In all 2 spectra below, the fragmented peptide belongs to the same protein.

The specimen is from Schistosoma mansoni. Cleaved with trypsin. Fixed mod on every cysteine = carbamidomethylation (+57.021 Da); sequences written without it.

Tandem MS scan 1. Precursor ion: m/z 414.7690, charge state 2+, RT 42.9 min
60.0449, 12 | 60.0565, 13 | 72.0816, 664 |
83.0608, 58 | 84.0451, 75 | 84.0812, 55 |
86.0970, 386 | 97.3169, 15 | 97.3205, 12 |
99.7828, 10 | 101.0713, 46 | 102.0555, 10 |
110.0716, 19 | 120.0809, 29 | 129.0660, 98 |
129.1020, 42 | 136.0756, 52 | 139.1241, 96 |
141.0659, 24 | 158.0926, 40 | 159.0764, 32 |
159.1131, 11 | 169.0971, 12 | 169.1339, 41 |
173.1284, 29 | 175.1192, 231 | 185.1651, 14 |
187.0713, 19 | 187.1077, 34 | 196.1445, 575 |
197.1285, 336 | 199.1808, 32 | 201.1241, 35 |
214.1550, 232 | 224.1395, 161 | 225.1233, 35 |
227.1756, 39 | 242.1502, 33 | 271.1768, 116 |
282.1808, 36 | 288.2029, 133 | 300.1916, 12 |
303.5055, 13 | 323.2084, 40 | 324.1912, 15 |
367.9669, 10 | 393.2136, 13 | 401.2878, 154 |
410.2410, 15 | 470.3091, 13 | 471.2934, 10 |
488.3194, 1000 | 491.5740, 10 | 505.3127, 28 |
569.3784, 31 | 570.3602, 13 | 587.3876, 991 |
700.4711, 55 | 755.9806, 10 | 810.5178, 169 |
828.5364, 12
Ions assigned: 175.12 = y1 +R, 288.20 = y2 +L, 401.29 = y3 +I, 488.32 = y4 +S, 587.39 = y5 +V, 700.47 = y6 +I, 242.15 = b2 +QI, 158.09 = y1-NH3, 271.18 = y2-NH3, 470.31 = y4-H2O, 471.29 = y4-NH3, 569.38 = y5-H2O, 570.36 = y5-NH3, 224.14 = b2-H2O, 225.12 = b2-NH3, 323.21 = b3-H2O, 324.19 = b3-NH3, 410.24 = b4-H2O, 101.07 = a1, 214.16 = a2, 828.54 = p, 159.11 = internal VS-CO, 169.10 = internal VS-H2O, 173.13 = internal SI-CO, 187.11 = internal VS, 199.18 = internal IL-CO, 201.12 = internal SI, 227.18 = internal IL, 282.18 = internal IVS-H2O, 300.19 = internal IVS, 60.04 = immonium S, 72.08 = immonium V, 84.05 = immonium Q-NH3, 86.10 = immonium L/I
Top hit: QIVSILR (confidence 99%)

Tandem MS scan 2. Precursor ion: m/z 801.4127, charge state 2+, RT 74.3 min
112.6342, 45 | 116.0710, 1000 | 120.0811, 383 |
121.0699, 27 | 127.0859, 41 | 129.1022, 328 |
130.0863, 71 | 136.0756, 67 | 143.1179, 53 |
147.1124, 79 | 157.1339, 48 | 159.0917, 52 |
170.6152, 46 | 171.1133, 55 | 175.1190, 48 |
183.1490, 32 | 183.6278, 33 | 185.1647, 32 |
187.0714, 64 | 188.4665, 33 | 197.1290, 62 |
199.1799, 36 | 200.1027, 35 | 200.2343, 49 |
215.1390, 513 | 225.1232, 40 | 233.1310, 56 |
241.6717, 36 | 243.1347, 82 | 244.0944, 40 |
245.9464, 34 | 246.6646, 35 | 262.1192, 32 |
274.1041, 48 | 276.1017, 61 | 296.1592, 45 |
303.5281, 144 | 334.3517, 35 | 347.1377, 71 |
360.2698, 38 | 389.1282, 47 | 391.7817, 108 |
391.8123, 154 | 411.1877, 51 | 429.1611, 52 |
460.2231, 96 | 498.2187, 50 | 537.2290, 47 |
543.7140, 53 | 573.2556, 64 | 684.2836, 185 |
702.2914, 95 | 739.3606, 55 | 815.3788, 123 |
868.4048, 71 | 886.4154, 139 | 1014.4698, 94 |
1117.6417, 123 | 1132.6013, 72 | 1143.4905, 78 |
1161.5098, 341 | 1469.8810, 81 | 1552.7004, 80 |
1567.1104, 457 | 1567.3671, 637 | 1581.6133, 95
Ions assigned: 116.07 = y1 +P, 215.14 = y2 +V, 243.13 = b2 +EL, 573.26 = b6, 702.29 = b7 +E, 815.38 = b8 +L, 886.42 = b9 +A, 1014.47 = b10 +Q, 1161.51 = b11 +M(ox), 197.13 = y2-H2O, 225.12 = b2-H2O, 296.16 = b3-H2O, 411.19 = b4-H2O, 498.22 = b5-H2O, 684.28 = b7-H2O, 868.40 = b9-H2O, 1143.49 = b11-H2O, 274.10 = internal ADS, 347.14 = internal AQM(ox), 389.13 = internal DSGE, 460.22 = internal LAQM(ox)
Top hit: ELADSGELAQM(ox)LIVP (confidence 90%)

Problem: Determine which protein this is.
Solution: Putative glutaredoxin, grx (G4V9X6).

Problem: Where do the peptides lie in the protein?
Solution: QIVSILR (148-154), ELADSGELAQMLIVP (202-216).

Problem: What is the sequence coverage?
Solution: Covered residues: 22/216 (10%).